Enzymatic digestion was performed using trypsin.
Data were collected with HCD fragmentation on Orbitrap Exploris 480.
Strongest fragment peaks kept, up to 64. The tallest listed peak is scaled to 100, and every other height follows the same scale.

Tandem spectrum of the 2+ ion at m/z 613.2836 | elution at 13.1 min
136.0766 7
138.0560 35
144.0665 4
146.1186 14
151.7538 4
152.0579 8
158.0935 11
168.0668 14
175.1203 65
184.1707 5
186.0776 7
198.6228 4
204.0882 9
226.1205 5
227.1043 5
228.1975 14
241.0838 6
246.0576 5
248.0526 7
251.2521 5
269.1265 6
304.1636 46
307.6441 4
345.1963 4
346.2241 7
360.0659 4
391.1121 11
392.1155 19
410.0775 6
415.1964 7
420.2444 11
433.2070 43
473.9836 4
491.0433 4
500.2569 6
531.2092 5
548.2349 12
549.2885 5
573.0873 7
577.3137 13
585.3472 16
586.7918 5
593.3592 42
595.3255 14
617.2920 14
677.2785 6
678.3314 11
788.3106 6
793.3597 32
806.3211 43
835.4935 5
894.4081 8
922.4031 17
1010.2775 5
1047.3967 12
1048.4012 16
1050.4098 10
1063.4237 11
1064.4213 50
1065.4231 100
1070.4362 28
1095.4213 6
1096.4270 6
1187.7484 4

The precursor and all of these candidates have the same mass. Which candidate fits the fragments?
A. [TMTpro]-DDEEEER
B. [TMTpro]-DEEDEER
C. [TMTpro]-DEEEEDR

Select B ([TMTpro]-DEEDEER). The counts of b and y ions that match are 7 for A, 11 for B and 7 for C.

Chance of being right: 99%
Ion assignments: 175.1203 y1+, 304.1636 y2+, 433.2070 y3+, 548.2349 y4+, 677.2785 y5+, 806.3211 y6+, 420.2444 b1+, 549.2885 b2+, 678.3314 b3+, 793.3597 b4+, 922.4031 b5+, 158.0935 y1-NH3+, 415.1964 y3-H2O+, 531.2092 y4-NH3+, 788.3106 y6-H2O+, 894.4081 a5+